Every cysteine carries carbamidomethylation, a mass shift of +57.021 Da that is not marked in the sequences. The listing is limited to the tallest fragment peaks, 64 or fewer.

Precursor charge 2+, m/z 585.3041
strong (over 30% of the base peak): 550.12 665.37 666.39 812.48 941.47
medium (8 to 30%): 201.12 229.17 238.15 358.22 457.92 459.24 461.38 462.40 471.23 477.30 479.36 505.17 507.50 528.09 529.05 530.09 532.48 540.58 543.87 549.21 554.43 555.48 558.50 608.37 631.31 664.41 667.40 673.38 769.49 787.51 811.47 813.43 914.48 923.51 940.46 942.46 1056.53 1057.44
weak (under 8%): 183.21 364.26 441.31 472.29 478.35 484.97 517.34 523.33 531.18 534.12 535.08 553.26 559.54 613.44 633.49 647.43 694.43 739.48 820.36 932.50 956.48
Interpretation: LDEFGEQLSK(+4.03) (almost certain)
Chemical formula: C51H76[2H]4N12O19
Monoisotopic mass: 1168.5914 Da
Mass error: +1.9 ppm
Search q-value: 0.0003
Precursor neutral mass: 1168.594 Da
Order not fixed by the main ion series: Q7-L8, S9-K10
Explained peaks: y2 238.15, y4 479.36, y5 608.37, y6 665.37, y7 812.48, y8 941.47, y8^2 471.23, y9 1056.53, b2 229.17, b3 358.22, b4 505.17, b8 932.50, y6-H2O 647.43, y8-H2O 923.51, b6-H2O 673.38, b8-H2O 914.48, a2 201.12, a4 477.30, y6+i 666.39, y7+i 813.43, y8+i 942.46

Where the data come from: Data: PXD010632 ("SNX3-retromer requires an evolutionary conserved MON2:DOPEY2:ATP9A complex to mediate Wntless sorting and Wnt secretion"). This sample is of Homo sapiens origin. enzyme=trypsin. Spectra were recorded on LTQ Orbitrap Velos using CID fragmentation. Fragments were measured at unit resolution, so match them within 0.5 m/z.